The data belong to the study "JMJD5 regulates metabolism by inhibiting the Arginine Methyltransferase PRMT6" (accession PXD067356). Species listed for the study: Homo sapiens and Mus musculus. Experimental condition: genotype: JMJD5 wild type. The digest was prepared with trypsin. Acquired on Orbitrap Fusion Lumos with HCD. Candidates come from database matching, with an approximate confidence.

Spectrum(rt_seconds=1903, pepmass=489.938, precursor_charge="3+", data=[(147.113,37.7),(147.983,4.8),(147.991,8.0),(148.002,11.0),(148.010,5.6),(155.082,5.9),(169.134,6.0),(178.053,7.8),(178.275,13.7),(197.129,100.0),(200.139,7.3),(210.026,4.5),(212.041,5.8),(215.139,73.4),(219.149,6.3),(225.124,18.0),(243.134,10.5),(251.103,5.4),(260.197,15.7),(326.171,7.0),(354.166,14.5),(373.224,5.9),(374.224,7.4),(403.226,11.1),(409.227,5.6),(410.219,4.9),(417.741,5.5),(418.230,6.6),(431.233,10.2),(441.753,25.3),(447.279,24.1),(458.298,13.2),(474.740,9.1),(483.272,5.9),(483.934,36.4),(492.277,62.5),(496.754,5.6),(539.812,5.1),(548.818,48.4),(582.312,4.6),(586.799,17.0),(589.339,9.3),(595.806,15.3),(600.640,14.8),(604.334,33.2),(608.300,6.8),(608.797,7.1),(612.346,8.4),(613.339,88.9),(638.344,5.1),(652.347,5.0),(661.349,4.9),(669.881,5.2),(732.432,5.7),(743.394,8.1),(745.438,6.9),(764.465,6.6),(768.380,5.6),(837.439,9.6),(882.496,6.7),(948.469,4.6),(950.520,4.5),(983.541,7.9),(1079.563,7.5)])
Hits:
1. EIELTHRMPTLK [99%]
Intensity explained: 60%; Bond coverage: 10 of 11; From protein: U4/U6 small nuclear ribonucleoprotein Prp3 (PRPF3, O43395); Taxon: Homo sapiens; Observed mass: 1466.792 Da
Annotation:
- 147.113: y1
- 215.139: a2
- 225.124: b2-18
- 243.134: b2
- 260.197: y2
- 354.166: b3-18
- 373.224: y6^2
- 409.227: y10^3
- 431.233: b7-18^2
- 441.753: y7^2
- 458.298: y4
- 483.272: y8-18^2
- 483.934: precursor-18^3
- 492.277: y8^2
- 496.754: b8-18^2
- 539.812: y9-18^2
- 548.818: y9^2
- 589.339: y5
- 595.806: b10-18^2
- 604.334: y10-18^2
- 613.339: y10^2
- 652.347: b11-18^2
- 661.349: b11^2
- 669.881: y11^2
- 745.438: y6
- 882.496: y7
- 983.541: y8